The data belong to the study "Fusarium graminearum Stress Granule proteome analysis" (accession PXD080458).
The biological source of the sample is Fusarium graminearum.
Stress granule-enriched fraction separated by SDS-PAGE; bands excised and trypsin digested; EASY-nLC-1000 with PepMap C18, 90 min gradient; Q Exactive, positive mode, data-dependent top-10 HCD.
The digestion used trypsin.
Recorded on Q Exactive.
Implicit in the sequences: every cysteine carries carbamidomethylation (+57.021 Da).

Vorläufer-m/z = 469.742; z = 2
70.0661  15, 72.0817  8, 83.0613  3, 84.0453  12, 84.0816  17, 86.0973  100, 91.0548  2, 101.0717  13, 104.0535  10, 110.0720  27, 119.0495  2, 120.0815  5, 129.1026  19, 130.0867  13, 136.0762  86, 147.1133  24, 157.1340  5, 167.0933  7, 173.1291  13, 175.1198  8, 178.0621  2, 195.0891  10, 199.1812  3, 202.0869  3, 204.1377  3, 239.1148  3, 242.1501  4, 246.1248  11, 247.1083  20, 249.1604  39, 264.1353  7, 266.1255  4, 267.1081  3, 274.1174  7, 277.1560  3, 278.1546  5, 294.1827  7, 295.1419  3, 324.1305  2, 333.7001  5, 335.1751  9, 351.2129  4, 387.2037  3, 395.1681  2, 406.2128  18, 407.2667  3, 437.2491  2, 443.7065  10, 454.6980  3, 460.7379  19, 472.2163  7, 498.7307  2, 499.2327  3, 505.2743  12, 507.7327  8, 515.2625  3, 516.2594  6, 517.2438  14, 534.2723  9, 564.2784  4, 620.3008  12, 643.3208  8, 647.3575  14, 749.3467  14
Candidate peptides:
- QYLQAGMK [very strong, 99%]
PTMs: none
Formula: C41H67N11O12S
Calculated mass: 937.4691 Da
Matched intensity: 63%
Bonds covered: 6 of 7
Neutral mass: 937.469 Da
Order taken from the database: Q1-Y2
Matched peaks:
* 147.1133 = y(1) +K
* 278.1546 = y(2) +M
* 335.1751 = y(3) +G
* 406.2128 = y(4) +A
* 534.2723 = y(5) +Q
* 647.3575 = y(6) +L
* 129.1026 = y(1)-H2O
* 130.0867 = y(1)-NH3
* 517.2438 = y(5)-NH3
* 274.1174 = b(2)-H2O
* 387.2037 = b(3)-H2O
* 515.2625 = b(4)-H2O
* 643.3208 = b(6)-H2O
* 101.0717 = a(1)
* 264.1353 = a(2)
* 460.7379 = p-H2O++
* 242.1501 = internal-LQ
* 249.1604 = internal-YL-CO
* 277.1560 = internal-YL
* 84.0453 = immonium Q-NH3
* 84.0816 = immonium K-NH3
* 86.0973 = immonium L/I
* 104.0535 = immonium M
* 136.0762 = immonium Y